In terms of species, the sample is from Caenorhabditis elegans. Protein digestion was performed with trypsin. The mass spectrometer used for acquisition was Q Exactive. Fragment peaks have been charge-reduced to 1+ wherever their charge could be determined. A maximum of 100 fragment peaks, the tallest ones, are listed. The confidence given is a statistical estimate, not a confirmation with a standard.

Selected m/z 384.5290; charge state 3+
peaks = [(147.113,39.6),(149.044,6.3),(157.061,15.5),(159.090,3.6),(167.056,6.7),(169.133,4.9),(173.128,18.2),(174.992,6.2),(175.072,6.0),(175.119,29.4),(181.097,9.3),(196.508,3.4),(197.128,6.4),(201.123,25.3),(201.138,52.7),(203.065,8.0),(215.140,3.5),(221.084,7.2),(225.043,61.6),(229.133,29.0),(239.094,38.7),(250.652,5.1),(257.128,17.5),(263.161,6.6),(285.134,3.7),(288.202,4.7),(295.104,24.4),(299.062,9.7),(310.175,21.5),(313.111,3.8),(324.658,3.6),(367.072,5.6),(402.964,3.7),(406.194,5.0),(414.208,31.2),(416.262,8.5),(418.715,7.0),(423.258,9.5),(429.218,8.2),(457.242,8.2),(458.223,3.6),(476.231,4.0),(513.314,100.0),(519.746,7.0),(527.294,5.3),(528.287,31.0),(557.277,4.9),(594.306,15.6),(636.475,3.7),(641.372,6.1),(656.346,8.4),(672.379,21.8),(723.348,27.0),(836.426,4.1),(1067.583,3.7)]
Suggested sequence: LSDIEHFYK
Est. probability: 99%
Mods: none
Formula: C54H78N12O16
Intensity explained: 22%
Cleavages seen: 8 of 8
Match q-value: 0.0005
Protein's organism: Caenorhabditis elegans
Measured neutral mass: 1150.565 Da
Fragment matches: 147.113 y1 | 723.348 y5 | 201.123 b2 | 310.175 y2 | 173.128 a2 | 594.306 y4 | 457.242 y3 | 418.715 y6^2 | 519.746 y8^2 | 836.426 y6 | 476.231 y7^2